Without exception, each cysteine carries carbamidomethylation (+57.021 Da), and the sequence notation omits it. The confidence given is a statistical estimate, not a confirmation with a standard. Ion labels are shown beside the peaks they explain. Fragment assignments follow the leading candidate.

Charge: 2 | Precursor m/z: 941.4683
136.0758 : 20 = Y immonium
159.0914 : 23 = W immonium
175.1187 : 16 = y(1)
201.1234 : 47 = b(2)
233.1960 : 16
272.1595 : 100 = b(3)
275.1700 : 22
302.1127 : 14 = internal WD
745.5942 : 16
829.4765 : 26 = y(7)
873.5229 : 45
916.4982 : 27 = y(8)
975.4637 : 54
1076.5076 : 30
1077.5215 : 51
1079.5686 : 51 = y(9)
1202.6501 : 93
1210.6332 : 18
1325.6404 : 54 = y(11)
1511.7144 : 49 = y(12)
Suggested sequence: SIAVWDMYSPTEITLR
Estimated confidence: probable
Other candidates: none in contention
Molecular formula: C85H132N20O26S; Monoisotopic mass: 1880.9342 Da; Share of listed intensity explained: 55%; Taxon: Nezara viridula; Observed mass: 1880.922 Da

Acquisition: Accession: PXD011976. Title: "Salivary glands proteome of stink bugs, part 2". The sample derives from Nezara viridula. Experimental condition: material: salivary glands; sex and stage: mature female; extract: soluble protein extract, trypsin digest. Digestion protease: trypsin. These spectra were measured on Q Exactive Plus.